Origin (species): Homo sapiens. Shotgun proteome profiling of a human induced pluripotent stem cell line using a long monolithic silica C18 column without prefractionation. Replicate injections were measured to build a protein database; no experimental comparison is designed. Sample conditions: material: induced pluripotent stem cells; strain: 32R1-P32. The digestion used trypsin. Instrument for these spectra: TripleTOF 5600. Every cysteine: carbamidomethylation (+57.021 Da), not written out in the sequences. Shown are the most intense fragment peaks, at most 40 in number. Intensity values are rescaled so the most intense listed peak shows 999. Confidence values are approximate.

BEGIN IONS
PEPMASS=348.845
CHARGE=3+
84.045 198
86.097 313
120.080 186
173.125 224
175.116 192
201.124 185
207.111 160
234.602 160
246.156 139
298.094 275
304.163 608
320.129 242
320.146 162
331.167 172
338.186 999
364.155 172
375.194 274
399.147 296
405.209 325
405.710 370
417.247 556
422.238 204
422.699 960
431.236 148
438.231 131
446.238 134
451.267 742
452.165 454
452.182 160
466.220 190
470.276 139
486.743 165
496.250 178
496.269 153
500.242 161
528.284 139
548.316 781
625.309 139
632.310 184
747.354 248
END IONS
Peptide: LEQEQLER (prob. 0.90)
Modifications: none; Matched intensity: 20%; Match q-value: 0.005; Organism: Homo sapiens; Residues the ladder does not order: E2-E4
Annotated peaks: y2 = 304.163; y3 = 417.247; L/I immonium = 86.097; E-H2O immonium = 84.045; y1 = 175.116; y7^2+ = 466.220; b4 = 500.242; y4-NH3 = 528.284